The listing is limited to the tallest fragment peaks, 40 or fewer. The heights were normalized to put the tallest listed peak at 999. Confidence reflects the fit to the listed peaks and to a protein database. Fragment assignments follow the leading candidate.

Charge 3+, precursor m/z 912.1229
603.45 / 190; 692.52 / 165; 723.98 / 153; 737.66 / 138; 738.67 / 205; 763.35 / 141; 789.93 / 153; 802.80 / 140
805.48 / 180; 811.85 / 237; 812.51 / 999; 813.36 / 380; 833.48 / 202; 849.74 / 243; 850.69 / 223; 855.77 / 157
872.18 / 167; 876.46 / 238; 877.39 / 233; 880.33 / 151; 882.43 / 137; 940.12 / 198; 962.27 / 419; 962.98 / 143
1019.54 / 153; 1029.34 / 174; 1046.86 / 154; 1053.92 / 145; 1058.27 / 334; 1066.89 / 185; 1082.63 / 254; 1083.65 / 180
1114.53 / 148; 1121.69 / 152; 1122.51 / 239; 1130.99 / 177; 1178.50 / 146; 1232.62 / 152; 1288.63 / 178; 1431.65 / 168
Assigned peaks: 812.51 = y7, 723.98 = y12^2, 1066.89 = y18^2, 1130.99 = y19^2 +E, 603.45 = b6, 1288.63 = b12, 811.85 = b14^2 +WF, 962.27 = b17^2 +SLT, 1053.92 = b19^2 +PS, 813.36 = y7 13C
Assignment: GFAVVEPLM[Oxidation]NDVWFSLTPSLQDPR [60%]
Measured neutral mass: 2733.347 Da

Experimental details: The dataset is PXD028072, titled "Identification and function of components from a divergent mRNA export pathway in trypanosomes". Taxon: Trypanosoma cruzi Dm28c. The digestion used trypsin. Run on LTQ Orbitrap XL ETD. Fragment masses are of low resolution, good to about 0.5 m/z.